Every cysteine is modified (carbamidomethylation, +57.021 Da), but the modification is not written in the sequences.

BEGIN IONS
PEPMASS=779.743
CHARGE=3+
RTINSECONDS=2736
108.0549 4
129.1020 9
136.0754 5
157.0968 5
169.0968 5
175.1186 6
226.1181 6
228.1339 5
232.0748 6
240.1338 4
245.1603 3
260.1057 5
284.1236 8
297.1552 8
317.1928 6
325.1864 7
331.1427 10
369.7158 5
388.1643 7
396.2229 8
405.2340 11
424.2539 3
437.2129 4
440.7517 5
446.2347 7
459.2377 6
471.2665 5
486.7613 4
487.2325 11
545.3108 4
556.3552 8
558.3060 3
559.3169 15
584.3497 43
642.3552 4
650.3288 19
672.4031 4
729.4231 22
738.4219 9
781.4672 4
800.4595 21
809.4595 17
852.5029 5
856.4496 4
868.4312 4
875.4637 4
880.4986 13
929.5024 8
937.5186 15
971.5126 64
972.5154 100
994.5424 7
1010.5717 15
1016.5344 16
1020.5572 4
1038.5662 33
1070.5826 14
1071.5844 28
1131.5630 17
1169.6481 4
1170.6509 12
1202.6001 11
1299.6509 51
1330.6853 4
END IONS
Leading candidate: RSGVALPGAAGTPADSEAGLLEAAR, 0.99
PTMs: none
Calculated monoisotopic mass: 2336.2084 Da
Matched intensity: 57%
Bond coverage: 18 of 24
Protein: Inactive phospholipase C-like protein 1 (PLCL1, Q15111)
Location: 46-70
Observed mass: 2336.207 Da
Identified fragments: 175.1186 is y1, 317.1928 is y3, 446.2347 is y4, 559.3169 is y5, 672.4031 is y6, 729.4231 is y7, 800.4595 is y8, 929.5024 is y9, 1016.5344 is y10, 1131.5630 is y11, 1202.6001 is y12, 1299.6509 is y13, 650.3288 is y13^2, 471.2665 is b5, 584.3497 is b6, 738.4219 is b8, 369.7158 is b8^2, 809.4595 is b9, 405.2340 is b9^2, 880.4986 is b10, 440.7517 is b10^2, 937.5186 is b11, 1038.5662 is b12, 868.4312 is y19-H2O^2, 1020.5572 is b12-H2O, 556.3552 is a6, 781.4672 is a9, 852.5029 is a10, 1010.5717 is a12, 129.1020 is internal GV-CO, 157.0968 is internal GV, 169.0968 is internal PA, 226.1181 is internal PGA, 228.1339 is internal GVA, 284.1236 is internal PAD, 297.1552 is internal PGAA

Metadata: The sample was taken from Homo sapiens. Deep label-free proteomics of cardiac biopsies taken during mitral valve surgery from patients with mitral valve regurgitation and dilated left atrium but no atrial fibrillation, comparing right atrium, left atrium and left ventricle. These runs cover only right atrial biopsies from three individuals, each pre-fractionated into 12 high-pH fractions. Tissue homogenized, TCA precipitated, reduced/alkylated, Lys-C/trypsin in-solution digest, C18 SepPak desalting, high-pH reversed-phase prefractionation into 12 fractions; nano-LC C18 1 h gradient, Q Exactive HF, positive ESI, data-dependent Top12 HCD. Experimental condition: material: right atrium biopsy; clinical group: mitral valve regurgitation; fraction: 11. Proteolytic enzyme: trypsin. The peptide ions were fragmented by HCD.